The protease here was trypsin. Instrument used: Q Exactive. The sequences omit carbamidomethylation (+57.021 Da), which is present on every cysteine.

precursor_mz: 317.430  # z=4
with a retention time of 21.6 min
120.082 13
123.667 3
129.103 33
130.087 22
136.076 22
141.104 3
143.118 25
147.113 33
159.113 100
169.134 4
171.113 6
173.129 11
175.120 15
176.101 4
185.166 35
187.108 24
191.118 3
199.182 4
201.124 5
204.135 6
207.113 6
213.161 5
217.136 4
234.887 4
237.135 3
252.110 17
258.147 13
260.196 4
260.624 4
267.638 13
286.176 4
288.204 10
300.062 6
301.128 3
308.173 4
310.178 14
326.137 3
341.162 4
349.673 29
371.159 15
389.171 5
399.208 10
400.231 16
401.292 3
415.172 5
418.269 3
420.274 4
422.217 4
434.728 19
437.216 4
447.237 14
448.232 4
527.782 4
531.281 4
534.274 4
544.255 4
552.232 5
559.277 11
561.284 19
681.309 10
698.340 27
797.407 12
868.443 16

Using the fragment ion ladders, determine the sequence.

In neutral form, the 4+ precursor at m/z 317.430 has a mass of 1265.691 Da.

y ions, from the C-terminus, starting at water plus a proton (19.018):
y1 147.113: +128.095 = K
y2 310.178: +163.065 = Y
y3 447.237: +137.059 = H
y4 561.284: +114.047 = N
y5 698.340: +137.056 = H
y6 797.407: +99.067 = V
y7 868.443: +71.036 = A
Subtracting the last y ion from MH+: 398.26 = an open gap

So far the sequence reads {398.26}AVHNHYK, with masses in place of the unread parts.

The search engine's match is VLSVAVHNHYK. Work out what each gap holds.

Gap 398.26 -> VLSV (398.253)
Whole peptide: calculated 1265.688 Da, measured 1265.691.

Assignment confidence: 0.99
Assigned peaks:
147.113: y1
310.178: y2
447.237: y3
561.284: y4
698.340: y5
349.673: y5(2+)
797.407: y6
399.208: y6(2+)
868.443: y7
434.728: y7(2+)
527.782: y9(2+)
213.161: b2
129.103: y1-H2O
130.087: y1-NH3
544.255: y4-NH3
681.309: y5-NH3
341.162: y5-NH3(2+)
185.166: a2
143.118: internal VA-CO
159.113: internal SV-CO
171.113: internal VA
173.129: internal LS-CO
187.108: internal SV
201.124: internal LS
237.135: internal VH
252.110: internal HN
258.147: internal SVA
301.128: internal HY
308.173: internal AVH
389.171: internal HNH
415.172: internal NHY
422.217: internal AVHN
552.232: internal HNHY
136.076: imm. Y